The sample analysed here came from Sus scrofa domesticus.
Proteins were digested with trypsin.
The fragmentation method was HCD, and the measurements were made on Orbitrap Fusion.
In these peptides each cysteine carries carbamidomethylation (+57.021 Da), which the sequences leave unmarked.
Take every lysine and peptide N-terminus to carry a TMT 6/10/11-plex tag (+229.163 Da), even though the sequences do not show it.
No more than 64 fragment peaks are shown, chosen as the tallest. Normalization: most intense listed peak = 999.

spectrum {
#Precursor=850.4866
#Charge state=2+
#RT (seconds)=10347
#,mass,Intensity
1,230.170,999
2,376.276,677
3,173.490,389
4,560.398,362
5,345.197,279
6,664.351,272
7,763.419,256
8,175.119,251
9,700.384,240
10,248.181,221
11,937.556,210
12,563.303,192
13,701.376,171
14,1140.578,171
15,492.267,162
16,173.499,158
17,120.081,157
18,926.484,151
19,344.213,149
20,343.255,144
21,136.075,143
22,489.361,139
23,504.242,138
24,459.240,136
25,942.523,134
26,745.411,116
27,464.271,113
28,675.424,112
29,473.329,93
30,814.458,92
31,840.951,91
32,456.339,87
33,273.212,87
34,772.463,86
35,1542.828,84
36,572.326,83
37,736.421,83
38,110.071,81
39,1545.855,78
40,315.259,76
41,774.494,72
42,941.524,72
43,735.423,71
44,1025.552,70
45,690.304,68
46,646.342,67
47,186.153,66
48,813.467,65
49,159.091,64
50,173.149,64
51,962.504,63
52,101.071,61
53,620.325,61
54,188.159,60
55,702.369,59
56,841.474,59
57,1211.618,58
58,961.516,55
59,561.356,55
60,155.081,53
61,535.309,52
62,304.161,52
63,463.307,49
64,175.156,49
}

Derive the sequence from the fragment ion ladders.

The precursor sits at m/z 850.4866 with charge 2+, so the neutral mass is 1698.959 Da.

y ladder, read from the C-terminal end, beginning with water plus a proton (19.018):
y1 376.276: +357.258 = K(+229.16)
y2 489.361: +113.085 = L/I
y3 560.398: +71.037 = A
y4 675.424: +115.026 = D
y5 774.494: +99.070 = V
y6 937.556: +163.062 = Y
End of the y ladder to MH+: 762.41 = an open gap

Reading from the N-terminal end, the b series starts at a proton (1.007):
b1 345.197: +344.190 = D with the terminal +229.16
b2 492.267: +147.070 = F
b3 563.303: +71.036 = A
b4 664.351: +101.048 = T
b5 763.419: +99.068 = V
b6 926.484: +163.065 = Y
b7 1025.552: +99.068 = V
b8 1140.578: +115.026 = D
b9 1211.618: +71.040 = A
From the last b ion to the whole peptide (MH+, less water): 470.34 = a gap (could be K(+229.16) + L/I, in either order)

The peptide in the match is DFATVYVDAIK, at 1698.960 Da by calculation. These steps cannot tell L from I.

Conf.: 99%
Explained peaks: 120.08 (imm F) | 136.08 (imm Y) | 230.17 (tag ion) | 345.20 (b1) | 376.28 (y1) | 464.27 (a2) | 489.36 (y2) | 492.27 (b2) | 535.31 (a3) | 560.40 (y3) | 563.30 (b3) | 646.34 (b4-H2O) | 664.35 (b4) | 675.42 (y4) | 735.42 (a5) | 745.41 (b5-H2O) | 763.42 (b5) | 774.49 (y5) | 926.48 (b6) | 937.56 (y6) | 1025.55 (b7) | 1140.58 (b8) | 1211.62 (b9)